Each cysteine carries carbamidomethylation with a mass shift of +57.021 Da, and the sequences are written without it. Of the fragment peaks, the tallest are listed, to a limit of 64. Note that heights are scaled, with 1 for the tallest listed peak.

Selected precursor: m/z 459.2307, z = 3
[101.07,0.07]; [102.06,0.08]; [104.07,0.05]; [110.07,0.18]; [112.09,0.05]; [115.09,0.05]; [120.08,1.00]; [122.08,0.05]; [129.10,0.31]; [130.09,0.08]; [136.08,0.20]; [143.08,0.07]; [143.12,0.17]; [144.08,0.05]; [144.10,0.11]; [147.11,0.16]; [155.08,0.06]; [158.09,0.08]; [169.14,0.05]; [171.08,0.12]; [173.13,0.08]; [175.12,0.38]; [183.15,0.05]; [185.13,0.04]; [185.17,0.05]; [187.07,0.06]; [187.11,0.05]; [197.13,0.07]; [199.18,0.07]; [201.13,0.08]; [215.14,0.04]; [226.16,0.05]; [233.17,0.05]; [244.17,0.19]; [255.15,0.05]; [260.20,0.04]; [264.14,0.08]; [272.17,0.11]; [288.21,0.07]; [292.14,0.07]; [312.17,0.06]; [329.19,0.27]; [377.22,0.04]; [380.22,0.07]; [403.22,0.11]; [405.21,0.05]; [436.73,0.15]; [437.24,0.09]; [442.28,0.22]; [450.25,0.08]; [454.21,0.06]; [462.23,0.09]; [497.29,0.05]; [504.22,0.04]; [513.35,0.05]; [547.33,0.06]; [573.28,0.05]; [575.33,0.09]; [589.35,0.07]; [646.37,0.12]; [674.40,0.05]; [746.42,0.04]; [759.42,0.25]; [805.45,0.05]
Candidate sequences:
  EGFP[+15.9949]GP[+15.9949]P[+15.9949]GFIGPR 0.70
Precursor neutral mass: 1374.670 Da
Assignments:
| m/z | ion |
|---|---|
| 175.12 | y1 |
| 272.17 | y2 |
| 329.19 | y3 |
| 442.28 | y4 |
| 589.35 | y5 |
| 646.37 | y6 |
| 759.42 | y7 |
| 380.22 | y7++ |
| 436.73 | y8++ |
| 187.07 | b2 |
| 504.22 | b5 |
| 158.09 | y1-NH3 |
| 255.15 | y2-NH3 |
| 312.17 | y3-NH3 |
| 102.06 | a1 |
| 143.08 | P[+15.9949]G-CO internal |
| 155.08 | GP internal |
| 171.08 | P[+15.9949]G internal |
| 112.09 | R-NH3 immonium |
| 120.08 | F immonium |

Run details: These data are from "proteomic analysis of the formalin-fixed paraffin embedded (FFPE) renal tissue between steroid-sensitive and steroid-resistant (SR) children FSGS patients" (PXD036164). The sample was prepared from Homo sapiens. Sample details: material: kidney biopsy, formalin-fixed paraffin-embedded; clinical group: focal segmental glomerulosclerosis (children). Enzyme used for proteolysis: trypsin. Data were collected with HCD fragmentation on Q Exactive HF.